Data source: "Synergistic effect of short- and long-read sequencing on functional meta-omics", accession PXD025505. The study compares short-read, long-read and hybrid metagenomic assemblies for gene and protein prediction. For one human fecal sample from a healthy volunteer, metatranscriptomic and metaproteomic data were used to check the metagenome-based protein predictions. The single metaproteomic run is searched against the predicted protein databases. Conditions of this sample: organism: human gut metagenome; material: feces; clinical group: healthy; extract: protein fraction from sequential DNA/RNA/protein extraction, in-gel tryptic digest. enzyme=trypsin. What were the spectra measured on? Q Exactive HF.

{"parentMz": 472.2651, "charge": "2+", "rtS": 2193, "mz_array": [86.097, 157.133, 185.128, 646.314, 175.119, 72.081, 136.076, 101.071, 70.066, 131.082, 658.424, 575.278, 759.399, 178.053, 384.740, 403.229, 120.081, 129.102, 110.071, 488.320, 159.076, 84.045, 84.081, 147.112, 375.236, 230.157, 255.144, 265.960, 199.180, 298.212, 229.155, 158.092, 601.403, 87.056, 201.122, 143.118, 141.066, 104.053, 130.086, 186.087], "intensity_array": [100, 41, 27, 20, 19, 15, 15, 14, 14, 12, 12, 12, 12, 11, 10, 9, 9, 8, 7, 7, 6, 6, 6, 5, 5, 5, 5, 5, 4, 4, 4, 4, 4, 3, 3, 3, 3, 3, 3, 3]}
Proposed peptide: AIIAGDIDR
Confidence: 99%
Explained intensity: 54% | Cleavages seen: 5 of 8 | Measured neutral mass: 942.516 Da
Peak identities: 86.097 imm. L/I, 157.133 a2, 158.092 y1-NH3, 175.119 y1, 185.128 b2, 298.212 b3, 403.229 y3, 575.278 y5, 646.314 y6, 759.399 y7